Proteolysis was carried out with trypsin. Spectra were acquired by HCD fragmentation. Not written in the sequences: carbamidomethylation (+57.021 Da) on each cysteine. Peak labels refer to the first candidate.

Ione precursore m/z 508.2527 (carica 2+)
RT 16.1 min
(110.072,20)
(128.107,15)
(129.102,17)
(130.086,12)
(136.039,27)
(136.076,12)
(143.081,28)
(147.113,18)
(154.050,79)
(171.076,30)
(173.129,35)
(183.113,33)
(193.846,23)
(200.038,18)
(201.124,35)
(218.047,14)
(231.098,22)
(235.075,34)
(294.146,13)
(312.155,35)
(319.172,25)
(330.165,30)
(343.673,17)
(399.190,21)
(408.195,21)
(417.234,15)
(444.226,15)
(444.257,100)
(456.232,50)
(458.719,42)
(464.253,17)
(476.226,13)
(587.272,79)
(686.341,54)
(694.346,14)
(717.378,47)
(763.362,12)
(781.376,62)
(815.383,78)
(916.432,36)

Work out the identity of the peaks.
319.172 is y3; 456.232 is y4; 587.272 is y5; 686.341 is y6; 343.673 is y6^2+; 815.383 is y7; 408.195 is y7^2+; 916.432 is y8; 458.719 is y8^2+; 201.124 is b2; 330.165 is b3; 399.190 is y7-H2O^2+; 183.113 is b2-H2O; 312.155 is b3-H2O; 173.129 is a2; 231.098 is internal-TE; 110.072 is immonium H

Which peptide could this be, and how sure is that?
{"VTEVMHSGR": "secure"}

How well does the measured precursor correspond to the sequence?
The computed m/z is 508.2531; the error is therefore -0.8 ppm.

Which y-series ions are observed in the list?
y3, y4, y5, y6, y7 and y8.